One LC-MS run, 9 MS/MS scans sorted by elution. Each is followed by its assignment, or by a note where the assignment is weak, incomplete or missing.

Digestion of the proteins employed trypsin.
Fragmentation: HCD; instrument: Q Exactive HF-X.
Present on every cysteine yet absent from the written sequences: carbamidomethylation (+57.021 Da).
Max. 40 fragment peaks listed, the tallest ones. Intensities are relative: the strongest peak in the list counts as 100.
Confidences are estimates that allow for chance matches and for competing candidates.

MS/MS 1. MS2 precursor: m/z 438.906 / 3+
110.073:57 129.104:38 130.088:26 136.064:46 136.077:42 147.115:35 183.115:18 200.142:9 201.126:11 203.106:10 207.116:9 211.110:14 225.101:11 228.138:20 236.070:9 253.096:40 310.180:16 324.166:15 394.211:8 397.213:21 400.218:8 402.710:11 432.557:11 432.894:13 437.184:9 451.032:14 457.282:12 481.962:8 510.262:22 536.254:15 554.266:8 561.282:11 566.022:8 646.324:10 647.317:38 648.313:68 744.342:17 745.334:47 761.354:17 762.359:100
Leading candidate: QLYAASSHPNVK
Posterior probability: 0.60
Annotation: 110.073 immonium H, 136.077 immonium Y, 147.115 y1+, 130.088 y1-NH3+, 432.894 p-H2O+++, 457.282 y4+

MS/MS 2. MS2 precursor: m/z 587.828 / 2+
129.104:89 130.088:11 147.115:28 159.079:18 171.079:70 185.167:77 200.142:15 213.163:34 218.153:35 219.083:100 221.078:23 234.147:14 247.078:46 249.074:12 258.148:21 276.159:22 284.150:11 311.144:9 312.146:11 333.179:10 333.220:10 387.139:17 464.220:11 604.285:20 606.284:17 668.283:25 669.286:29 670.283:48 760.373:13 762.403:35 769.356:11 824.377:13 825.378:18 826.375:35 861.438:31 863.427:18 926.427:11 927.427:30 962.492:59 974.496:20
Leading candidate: VLTGDNEIVSK
Posterior probability: 0.99
Modifications: none
Chemical formula: C50H87N13O19
Cleavages seen: 5 of 10
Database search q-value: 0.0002
Residues whose order the peaks leave open: V1-L2, G4-I8
Annotation: 129.104 y1-H2O+, 185.167 a2+, 962.492 y9+, 213.163 b2+, 861.438 y8+, 147.115 y1+, 234.147 y2+, 130.088 y1-NH3+, 333.220 y3+

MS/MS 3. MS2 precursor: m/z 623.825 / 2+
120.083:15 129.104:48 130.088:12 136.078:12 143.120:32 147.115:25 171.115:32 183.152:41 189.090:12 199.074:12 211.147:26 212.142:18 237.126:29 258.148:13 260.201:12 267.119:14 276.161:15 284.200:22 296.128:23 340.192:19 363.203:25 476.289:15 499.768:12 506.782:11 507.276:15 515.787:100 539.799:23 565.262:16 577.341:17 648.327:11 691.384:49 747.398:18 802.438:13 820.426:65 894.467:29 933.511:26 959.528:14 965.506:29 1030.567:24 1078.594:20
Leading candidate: ESPLENTLSTR
Posterior probability: 0.99
Modifications: none
Chemical formula: C51H87N15O21
Cleavages seen: 7 of 10
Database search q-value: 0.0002
Residues whose order the peaks leave open: E1-S2, S9-R11
Annotation: 515.787 y9++, 820.426 y7+, 691.384 y6+, 183.152 internal PL-CO, 933.511 y8+, 211.147 internal PL, 363.203 y3+, 1030.567 y9+, 296.128 b3-H2O+, 340.192 internal PLE, 577.341 y5+, 507.276 y9-NH3++, 476.289 y4+, 199.074 b2-H2O+, 189.090 a2+, 506.782 y9-H2O++

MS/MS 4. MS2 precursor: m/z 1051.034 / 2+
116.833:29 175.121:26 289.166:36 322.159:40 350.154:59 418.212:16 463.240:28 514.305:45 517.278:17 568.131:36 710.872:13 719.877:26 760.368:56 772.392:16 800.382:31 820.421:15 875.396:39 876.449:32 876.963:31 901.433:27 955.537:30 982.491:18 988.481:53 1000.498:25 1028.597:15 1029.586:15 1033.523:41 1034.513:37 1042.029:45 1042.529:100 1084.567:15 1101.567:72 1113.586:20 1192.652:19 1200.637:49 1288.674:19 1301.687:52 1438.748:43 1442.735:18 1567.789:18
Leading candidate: WYLAEHTVLLDNEVENR
Posterior probability: 0.99
Modifications: none
Chemical formula: C94H141N25O30
Cleavages seen: 14 of 16
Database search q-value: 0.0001
Residues whose order the peaks leave open: W1-Y2, N12-E13
Annotation: 1042.529 p-NH3++, 1101.567 y9+, 350.154 b2+, 760.368 y6+, 988.481 y8+, 1301.687 y11+, 1200.637 y10+, 1042.029 p-H2O++, 1438.748 y12+, 322.159 a2+, 875.396 y7+, 289.166 y2+, 800.382 b6+, 463.240 b3+, 901.433 b7+, 175.121 y1+, 719.877 y12++, 1000.498 b8+, 1113.586 b9+, 982.491 b8-H2O+, 1567.789 y13+, 517.278 y4+, 418.212 y3+, 772.392 a6+, 710.872 y12-H2O++

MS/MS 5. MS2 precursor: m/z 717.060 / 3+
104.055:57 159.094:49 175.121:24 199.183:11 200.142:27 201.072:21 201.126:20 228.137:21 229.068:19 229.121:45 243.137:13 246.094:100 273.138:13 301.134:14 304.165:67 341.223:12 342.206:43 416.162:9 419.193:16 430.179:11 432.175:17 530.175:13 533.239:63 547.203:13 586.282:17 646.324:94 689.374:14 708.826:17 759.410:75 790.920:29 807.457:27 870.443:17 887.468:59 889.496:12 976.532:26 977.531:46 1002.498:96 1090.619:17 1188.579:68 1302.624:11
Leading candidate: NLIEVPM(+15.99)VESTIPHEVIGR
Posterior probability: 0.90
Modifications: oxidation on M7
Chemical formula: C94H157N25O30S
Cleavages seen: 5 of 18
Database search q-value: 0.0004
Residues whose order the peaks leave open: N1-L2, E4-V5, P6-I12, P13-G18
Annotation: 104.055 immonium M, 790.920 y14++, 807.457 y7+, 200.142 a2+, 175.121 y1+, 228.137 b2+, 1090.619 y10-H2O+, 341.223 b3+
Apparently also in the isolation window: MNWDQLLNDER (2+), giving 246.094 b2+, 304.165 y2+, 419.193 y3+, 432.175 b3+, 533.239 y4+, 547.203 b4+, 646.324 y5+, 759.410 y6+, 887.468 y7+, 1002.498 y8+, 1188.579 y9+, 1302.624 y10+

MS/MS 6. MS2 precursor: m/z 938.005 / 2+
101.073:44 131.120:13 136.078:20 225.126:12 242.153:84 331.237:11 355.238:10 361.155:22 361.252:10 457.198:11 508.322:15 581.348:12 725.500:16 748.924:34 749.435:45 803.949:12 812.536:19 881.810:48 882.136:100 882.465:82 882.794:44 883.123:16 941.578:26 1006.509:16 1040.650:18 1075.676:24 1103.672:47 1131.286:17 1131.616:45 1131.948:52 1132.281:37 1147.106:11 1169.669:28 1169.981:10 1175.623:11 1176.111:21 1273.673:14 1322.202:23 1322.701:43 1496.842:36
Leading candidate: YSQPTEEVESPLALALK
Posterior probability: 0.90
Modifications: none
Chemical formula: C84H135N19O29
Cleavages seen: 6 of 16
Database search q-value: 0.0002
Residues whose order the peaks leave open: Y1-Q3, P4-E7, P11-L14, A15-K17
Annotation: 101.073 immonium Q, 1496.842 y14+, 748.924 y14++, 941.578 y9+, 361.155 b3-H2O+, 136.078 immonium Y, 812.536 y8+, 1040.650 y10+, 725.500 y7+, 803.949 y15-H2O++, 331.237 y3+, 457.198 internal PTEE

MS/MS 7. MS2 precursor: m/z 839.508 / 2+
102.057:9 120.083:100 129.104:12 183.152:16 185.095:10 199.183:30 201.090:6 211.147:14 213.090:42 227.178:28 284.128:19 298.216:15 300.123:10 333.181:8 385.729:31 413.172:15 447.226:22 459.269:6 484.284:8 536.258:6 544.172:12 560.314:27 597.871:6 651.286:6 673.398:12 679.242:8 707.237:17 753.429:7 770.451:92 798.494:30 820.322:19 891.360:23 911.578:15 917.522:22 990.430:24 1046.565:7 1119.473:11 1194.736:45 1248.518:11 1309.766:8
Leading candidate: IIAADPSVLPLNTVVR
Posterior probability: 0.90
Modifications: none
Chemical formula: C76H132N20O22
Cleavages seen: 6 of 15
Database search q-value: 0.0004
Residues whose order the peaks leave open: P6-V8, P10-R16
Annotation: 1194.736 y11+, 798.494 y7+, 199.183 a2+, 227.178 b2+, 284.128 internal ADP, 298.216 b3+, 911.578 y8+, 300.123 internal DPS, 1309.766 y12+, 484.284 b5+, 597.871 y11++

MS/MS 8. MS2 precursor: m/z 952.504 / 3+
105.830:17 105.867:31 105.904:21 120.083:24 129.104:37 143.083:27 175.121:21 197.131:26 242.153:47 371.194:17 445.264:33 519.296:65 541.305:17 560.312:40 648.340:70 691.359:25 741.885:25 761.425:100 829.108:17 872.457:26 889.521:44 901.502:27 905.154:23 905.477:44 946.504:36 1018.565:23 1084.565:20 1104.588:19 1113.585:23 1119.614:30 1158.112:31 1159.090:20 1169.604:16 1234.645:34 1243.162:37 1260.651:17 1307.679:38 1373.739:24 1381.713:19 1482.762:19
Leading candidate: AAVEGLFGRPDFITFDTEKLEGSLSR
Posterior probability: 0.99
Modifications: none
Chemical formula: C128H199N33O41
Cleavages seen: 18 of 25
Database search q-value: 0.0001
Residues whose order the peaks leave open: G5-L6, G8-R9, P10-D11, G22-S25
Annotation: 761.425 y7+, 648.340 y6+, 519.296 y5+, 242.153 b3+, 889.521 y8+, 560.312 y10++, 1307.679 y23++, 1243.162 y22++, 946.504 p-H2O+++, 1234.645 y11+, 445.264 y8++, 1158.112 y20++, 1119.614 y10+, 901.502 b9+, 143.083 b2+, 741.885 y13++, 691.359 y12++, 120.083 immonium F, 1373.739 b13+, 1113.585 b11+, 1018.565 y9+, 175.121 y1+, 1084.565 y19++, 1381.713 y12+, 1104.588 b20++, 1482.762 y13+, 371.194 b4+, 1260.651 b12+, 541.305 b6+

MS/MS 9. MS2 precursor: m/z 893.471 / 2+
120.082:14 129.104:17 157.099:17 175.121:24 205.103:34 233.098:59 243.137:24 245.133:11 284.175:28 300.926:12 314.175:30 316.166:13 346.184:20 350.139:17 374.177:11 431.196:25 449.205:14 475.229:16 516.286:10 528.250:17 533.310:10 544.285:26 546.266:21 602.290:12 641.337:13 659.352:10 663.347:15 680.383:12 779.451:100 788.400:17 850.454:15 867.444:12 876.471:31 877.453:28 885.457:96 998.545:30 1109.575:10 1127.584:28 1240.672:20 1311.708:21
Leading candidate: TMLEALEIPFEIDHK
Posterior probability: 0.99
Modifications: none
Chemical formula: C81H128N18O25S
Cleavages seen: 9 of 14
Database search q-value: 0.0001
Residues whose order the peaks leave open: T1-M2, P9-F10, E11-D13, H14-K15
Annotation: 885.457 y7+, 233.098 b2+, 205.103 a2+, 998.545 y8+, 314.175 internal LEA, 284.175 y2+, 1127.584 y9+, 243.137 internal LE, 546.266 b5+, 1311.708 y11+, 346.184 b3+, 1240.672 y10+, 788.400 b7+, 129.104 y1-H2O+, 528.250 b5-H2O+, 475.229 b4+, 120.082 immonium F, 641.337 y5+, 867.444 y7-H2O+, 602.290 internal PFEID, 245.133 internal ML, 374.177 internal MLE, 659.352 b6+, 1109.575 y9-H2O+